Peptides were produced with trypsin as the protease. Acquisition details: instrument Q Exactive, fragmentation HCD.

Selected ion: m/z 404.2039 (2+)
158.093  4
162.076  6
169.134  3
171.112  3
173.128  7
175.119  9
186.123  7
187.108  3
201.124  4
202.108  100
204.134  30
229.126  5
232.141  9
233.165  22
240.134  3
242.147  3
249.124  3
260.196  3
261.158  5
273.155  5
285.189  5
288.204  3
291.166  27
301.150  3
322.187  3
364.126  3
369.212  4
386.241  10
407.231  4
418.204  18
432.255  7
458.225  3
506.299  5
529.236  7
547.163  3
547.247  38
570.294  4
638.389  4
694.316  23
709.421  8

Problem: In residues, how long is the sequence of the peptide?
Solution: Number of residues: 7.

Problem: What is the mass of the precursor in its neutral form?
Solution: 806.393 Da, from (m/z − 1.00728) × 2.

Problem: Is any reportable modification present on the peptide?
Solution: Nope.

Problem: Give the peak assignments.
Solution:
  175.12 y1 +R
  232.14 y2 +G
  418.20 y4 +GE
  547.25 y5 +E
  694.32 y6 +F
  261.16 b2 +LF
  158.09 y1-NH3
  529.24 y5-H2O
  233.17 a2

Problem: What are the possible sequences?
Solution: {"LFEGEGR": "high"}

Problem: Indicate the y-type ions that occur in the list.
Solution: y1, y2, y4, y5 and y6.

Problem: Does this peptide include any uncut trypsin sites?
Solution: It has none.

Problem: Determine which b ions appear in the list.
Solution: b2.